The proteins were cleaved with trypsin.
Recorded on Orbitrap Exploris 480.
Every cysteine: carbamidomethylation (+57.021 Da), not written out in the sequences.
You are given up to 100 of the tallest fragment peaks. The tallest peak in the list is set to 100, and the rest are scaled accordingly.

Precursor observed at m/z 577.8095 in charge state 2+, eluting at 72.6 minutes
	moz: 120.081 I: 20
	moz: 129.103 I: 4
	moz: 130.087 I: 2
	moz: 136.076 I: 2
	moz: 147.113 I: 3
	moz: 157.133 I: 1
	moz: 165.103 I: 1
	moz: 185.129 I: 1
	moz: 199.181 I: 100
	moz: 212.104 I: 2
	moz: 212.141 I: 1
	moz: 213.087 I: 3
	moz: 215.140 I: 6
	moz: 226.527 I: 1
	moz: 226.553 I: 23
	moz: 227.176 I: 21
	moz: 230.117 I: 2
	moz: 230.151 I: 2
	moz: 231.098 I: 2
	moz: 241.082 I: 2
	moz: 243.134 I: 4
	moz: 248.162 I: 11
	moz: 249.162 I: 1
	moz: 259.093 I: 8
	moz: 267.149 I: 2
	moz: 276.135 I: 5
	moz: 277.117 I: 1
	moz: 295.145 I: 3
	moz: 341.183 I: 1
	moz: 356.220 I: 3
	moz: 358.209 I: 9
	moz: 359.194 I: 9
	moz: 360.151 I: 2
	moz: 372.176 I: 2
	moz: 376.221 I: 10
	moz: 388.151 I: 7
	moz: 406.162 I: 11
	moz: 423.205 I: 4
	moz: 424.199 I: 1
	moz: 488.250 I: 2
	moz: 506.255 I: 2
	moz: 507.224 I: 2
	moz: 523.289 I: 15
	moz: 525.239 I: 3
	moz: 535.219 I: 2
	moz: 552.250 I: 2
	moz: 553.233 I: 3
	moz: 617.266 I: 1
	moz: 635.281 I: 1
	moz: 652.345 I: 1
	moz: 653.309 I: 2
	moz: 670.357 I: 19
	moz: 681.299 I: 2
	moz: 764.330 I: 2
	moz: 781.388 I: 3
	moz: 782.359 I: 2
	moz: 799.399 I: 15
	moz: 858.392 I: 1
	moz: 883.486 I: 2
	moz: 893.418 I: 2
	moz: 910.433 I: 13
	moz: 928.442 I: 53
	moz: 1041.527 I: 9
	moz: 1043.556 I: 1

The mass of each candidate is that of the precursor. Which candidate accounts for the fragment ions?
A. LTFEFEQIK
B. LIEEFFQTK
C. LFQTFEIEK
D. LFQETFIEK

Option B: LIEEFFQTK. Matches among the b and y ions: 3 for A, 10 for B, 2 for C and 2 for D.

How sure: high
Fragment annotation: 147.113 y1+, 248.162 y2+, 376.221 y3+, 523.289 y4+, 670.357 y5+, 799.399 y6+, 928.442 y7+, 1041.527 y8+, 227.176 b2+, 356.220 b3+, 129.103 y1-H2O+, 130.087 y1-NH3+, 230.151 y2-H2O+, 358.209 y3-H2O+, 359.194 y3-NH3+, 652.345 y5-H2O+, 781.388 y6-H2O+, 910.433 y7-H2O+, 199.181 a2+, 215.140 IE-CO internal, 231.098 EE-CO internal, 241.082 EE-H2O internal, 243.134 IE internal, 259.093 EE internal, 267.149 FF-CO internal, 276.135 FQ internal, 277.117 EF internal, 295.145 FF internal, 372.176 IEE internal, 388.151 EEF-H2O internal, 406.162 EEF internal, 423.205 FFQ internal, 552.250 EFFQ internal, 553.233 EEFF internal, 120.081 immonium F